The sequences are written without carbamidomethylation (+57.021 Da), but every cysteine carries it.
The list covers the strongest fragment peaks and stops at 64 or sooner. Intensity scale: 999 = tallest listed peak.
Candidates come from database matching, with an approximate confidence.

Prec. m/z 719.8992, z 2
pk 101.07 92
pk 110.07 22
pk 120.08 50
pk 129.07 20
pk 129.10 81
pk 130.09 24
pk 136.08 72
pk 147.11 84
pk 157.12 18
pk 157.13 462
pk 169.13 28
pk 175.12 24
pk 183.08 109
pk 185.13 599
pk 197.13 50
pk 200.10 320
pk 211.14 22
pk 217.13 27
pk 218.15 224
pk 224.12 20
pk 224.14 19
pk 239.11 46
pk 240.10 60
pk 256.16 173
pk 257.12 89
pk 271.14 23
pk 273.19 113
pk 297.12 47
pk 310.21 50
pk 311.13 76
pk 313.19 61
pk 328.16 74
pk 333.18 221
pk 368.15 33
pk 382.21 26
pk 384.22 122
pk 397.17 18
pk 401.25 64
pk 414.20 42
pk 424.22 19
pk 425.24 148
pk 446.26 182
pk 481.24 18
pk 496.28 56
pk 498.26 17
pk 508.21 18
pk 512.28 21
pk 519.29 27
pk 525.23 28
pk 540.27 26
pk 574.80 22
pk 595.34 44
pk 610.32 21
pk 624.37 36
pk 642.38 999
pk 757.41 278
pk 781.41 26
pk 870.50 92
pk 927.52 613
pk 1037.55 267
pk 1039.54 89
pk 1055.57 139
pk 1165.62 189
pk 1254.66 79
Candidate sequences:
- ALAQQGLDPVLDAK 0.99
PTMs: none
Elemental formula: C63H107N17O21
Precursor mass error: +0.8 ppm
Intensity explained: 79%
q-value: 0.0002
Precursor neutral mass: 1437.784 Da
Residues whose order the peaks leave open: A1-L2, P9-V10
Peaks accounted for: 147.11 is y1; 218.15 is y2; 333.18 is y3; 446.26 is y4; 642.38 is y6; 757.41 is y7; 870.50 is y8; 927.52 is y9; 1055.57 is y10; 1254.66 is y12; 185.13 is b2; 256.16 is b3; 384.22 is b4; 512.28 is b5; 129.10 is y1-H2O; 130.09 is y1-NH3; 624.37 is y6-H2O; 519.29 is y10-H2O++; 1165.62 is y11-H2O; 157.13 is a2; 169.13 is int. PV-CO; 197.13 is int. PV; 200.10 is int. AQ; 257.12 is int. QQ; 310.21 is int. PVL; 313.19 is int. LAQ; 328.16 is int. AQQ; 414.20 is int. QGLD; 425.24 is int. LDPV; 496.28 is int. PVLDA; 101.07 is imm(Q)

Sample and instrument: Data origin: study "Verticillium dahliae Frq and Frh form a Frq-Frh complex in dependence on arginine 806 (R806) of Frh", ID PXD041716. This one is from Verticillium dahliae JR2. Sample conditions: strain: JR2; material: mycelium; medium: simulated xylem medium; time: 2 days; extract: GFP pull-down eluate. Proteins were cut into peptides with trypsin. Measured on Q Exactive HF. Note that fragments of known charge are reported as if singly charged.